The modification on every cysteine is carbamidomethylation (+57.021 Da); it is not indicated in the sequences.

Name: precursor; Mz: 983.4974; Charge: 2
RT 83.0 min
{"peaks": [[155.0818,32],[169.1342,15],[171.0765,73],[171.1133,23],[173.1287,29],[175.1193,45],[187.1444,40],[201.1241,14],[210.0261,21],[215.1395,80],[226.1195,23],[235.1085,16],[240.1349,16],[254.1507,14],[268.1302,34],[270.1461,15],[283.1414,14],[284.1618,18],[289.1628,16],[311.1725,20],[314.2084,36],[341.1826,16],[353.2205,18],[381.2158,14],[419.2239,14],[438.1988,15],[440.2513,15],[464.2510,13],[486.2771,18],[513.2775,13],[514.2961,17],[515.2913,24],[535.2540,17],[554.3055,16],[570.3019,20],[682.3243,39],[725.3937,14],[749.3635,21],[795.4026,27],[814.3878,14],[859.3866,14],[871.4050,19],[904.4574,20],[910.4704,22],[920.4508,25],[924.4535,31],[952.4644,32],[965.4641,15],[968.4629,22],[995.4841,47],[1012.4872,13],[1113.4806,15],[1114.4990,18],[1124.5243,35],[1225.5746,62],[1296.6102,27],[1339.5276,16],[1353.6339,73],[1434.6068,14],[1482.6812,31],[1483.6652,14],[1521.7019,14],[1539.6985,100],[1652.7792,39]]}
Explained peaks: int. LG = 171.1133; int. IS-CO = 173.1287; y1+ = 175.1193; a2+ = 187.1444; int. IS = 201.1241; b2+ = 215.1395; b3+ = 314.2084; y4+ = 464.2510; y6+ = 682.3243; y7+ = 795.4026; y8+ = 924.4535; y9+ = 995.4841; y10+ = 1124.5243; y11+ = 1225.5746; y12+ = 1296.6102; y13+ = 1353.6339; y14+ = 1482.6812; y15-H2O+ = 1521.7019; y15+ = 1539.6985; y16+ = 1652.7792
Top candidate: TLVLGEGATEAEISMTSTR
P(correct): 99%
Elemental formula: C81H140N22O32S
Calculated monoisotopic mass: 1964.9725 Da
Explained intensity: 49%
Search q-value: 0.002
Protein match: Protein AMBP (AMBP, P02760)
Protein positions: 67-85
Organism: Homo sapiens

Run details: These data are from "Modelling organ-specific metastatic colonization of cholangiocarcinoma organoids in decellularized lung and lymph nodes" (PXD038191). The biological material was derived from Homo sapiens. Experimental condition: material: decellularized lung tissue. For digestion, trypsin was used. Spectra were recorded on Orbitrap Fusion Lumos using HCD fragmentation.